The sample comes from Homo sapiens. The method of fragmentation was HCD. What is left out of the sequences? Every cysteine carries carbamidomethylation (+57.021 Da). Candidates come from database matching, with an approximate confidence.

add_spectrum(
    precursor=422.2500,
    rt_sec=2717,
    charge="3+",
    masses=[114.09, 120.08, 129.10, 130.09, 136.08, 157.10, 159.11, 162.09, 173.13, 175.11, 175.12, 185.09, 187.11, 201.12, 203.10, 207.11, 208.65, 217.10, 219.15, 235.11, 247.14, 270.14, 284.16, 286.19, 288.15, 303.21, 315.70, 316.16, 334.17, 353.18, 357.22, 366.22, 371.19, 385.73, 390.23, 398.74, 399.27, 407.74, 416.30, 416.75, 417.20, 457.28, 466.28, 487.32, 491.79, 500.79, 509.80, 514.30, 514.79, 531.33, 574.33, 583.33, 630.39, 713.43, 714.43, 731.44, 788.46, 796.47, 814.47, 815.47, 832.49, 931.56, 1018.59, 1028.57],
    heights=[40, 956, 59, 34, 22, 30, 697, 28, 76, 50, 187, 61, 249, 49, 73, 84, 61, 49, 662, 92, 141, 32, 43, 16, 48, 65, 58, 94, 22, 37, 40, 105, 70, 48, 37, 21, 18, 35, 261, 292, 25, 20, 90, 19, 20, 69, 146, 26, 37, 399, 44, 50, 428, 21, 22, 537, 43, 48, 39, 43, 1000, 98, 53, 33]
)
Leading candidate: VFSVTTVDLKR
How sure: probable
Modifications: none | Precursor mass error: +7.5 ppm | Intensity explained: 90% | Cleavages seen: 10 of 10 | Species: Homo sapiens | Order not fixed by the main ion series: none
Assignments: y1 (175.12), y2 (303.21), y3 (416.30), y3++ (208.65), y4 (531.33), y5 (630.39), y5++ (315.70), y6 (731.44), y6++ (366.22), y7 (832.49), y7++ (416.75), y8 (931.56), y8++ (466.28), y9 (1018.59), y9++ (509.80), y10++ (583.33), b2 (247.14), b3 (334.17), y2-NH3 (286.19), y3-NH3 (399.27), y4-NH3 (514.30), y6-H2O (713.43), y6-H2O++ (357.22), y7-H2O (814.47), y7-NH3 (815.47), y7-H2O++ (407.74), y8-H2O++ (457.28), y9-H2O++ (500.79), y10-H2O++ (574.33), b3-H2O (316.16), a2 (219.15), internal SV-CO (159.11), internal VT-CO (173.13), internal TT-CO (175.11), internal TT-H2O (185.09), internal SV (187.11), internal VT (201.12), internal TT (203.10), internal FS-CO (207.11), internal FS-H2O (217.10), internal FS (235.11), F immonium (120.08)